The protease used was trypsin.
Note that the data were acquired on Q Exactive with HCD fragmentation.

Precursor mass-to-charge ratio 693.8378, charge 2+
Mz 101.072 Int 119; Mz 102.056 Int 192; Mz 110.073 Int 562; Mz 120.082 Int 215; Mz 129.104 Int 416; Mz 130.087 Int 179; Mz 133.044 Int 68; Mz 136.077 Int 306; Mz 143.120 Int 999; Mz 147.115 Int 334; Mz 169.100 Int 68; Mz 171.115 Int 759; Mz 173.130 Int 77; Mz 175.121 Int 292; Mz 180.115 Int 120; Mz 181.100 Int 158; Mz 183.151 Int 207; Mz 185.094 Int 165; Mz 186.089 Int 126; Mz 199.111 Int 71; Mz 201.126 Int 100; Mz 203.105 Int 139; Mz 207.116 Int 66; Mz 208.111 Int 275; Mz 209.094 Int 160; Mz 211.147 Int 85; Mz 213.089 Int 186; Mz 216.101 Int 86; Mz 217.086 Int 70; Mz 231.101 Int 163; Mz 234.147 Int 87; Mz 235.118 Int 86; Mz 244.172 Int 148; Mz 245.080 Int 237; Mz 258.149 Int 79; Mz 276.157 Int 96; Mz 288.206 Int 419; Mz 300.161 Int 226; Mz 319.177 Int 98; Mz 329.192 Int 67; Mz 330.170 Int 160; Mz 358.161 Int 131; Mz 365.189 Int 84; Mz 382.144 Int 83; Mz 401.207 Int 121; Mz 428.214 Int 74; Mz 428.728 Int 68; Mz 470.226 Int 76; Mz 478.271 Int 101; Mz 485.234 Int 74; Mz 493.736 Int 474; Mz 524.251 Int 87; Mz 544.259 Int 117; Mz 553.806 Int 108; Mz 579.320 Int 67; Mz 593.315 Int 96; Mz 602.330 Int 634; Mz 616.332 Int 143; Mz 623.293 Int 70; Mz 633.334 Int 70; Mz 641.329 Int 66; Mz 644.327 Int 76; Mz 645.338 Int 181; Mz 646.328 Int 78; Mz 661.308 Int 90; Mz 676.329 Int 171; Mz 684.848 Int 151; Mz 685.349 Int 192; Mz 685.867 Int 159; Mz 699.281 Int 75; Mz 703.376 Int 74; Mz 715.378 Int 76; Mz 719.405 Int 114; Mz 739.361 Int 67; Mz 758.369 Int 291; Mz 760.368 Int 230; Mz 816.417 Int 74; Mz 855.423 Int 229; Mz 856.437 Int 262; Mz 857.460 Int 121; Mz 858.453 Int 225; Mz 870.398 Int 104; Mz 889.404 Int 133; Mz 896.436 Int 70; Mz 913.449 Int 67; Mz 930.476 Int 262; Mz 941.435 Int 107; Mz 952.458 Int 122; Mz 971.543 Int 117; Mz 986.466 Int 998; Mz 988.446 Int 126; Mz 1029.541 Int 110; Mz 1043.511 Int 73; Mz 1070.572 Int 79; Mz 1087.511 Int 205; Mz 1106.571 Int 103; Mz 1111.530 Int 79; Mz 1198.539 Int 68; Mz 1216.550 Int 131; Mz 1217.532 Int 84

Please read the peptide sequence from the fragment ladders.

In neutral form, the 2+ precursor at m/z 693.8378 has a mass of 1385.661 Da.

Reading the y ions from the C-terminus, with water plus a proton (19.018) as the start:
y1 175.121: +156.103 = R
y2 288.206: +113.085 = L/I
y? 645.338: +357.132 = residues not identified by this step
y? 760.368: +115.030 = D
y? 889.404: +129.036 = E
y? 986.466: +97.062 = P
y? 1087.511: +101.045 = T
y? 1216.550: +129.039 = E
Subtract the last y ion from the whole peptide (MH+): 170.12 = tentatively A + V, or G + L/I, order unknown

b series, read from the N-terminus, beginning at a proton (1.007):
b2 171.115: +170.108 = tentatively A + V, or G + L/I, order unknown
b3 300.161: +129.046 = E
b4 401.207: +101.046 = T
b? 870.398: +469.191 = residues not identified by this step

Joining the ladders at b 870.398 and y 645.338: 128.06 = Q
Joining the ladders at b 870.398 and y 288.206: 229.07 = tentatively D + N, order unknown

Sequence with mass gaps: [170.108 Da]ETPEDQ[229.07 Da]LR. Each L may be isoleucine.

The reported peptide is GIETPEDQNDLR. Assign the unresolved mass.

The gap of 170.108 is GI, calculated 170.106.
The gap of 229.07 is ND, calculated 229.070.
Whole peptide: calculated 1385.642 Da, measured 1385.661.

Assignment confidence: very strong, 99%
Annotated peaks: 143.120 is a2+, 986.466 is y8+, 171.115 is b2+, 493.736 is y8++, 288.206 is y2+, 175.121 is y1+, 760.368 is y6+, 300.161 is b3+, 1087.511 is y9+, 102.056 is E immonium, 645.338 is y5+, 889.404 is y7+, 1216.550 is y10+, 401.207 is b4+, 101.072 is Q immonium, 544.259 is y9++, 870.398 is b8+, 1198.539 is y10-H2O+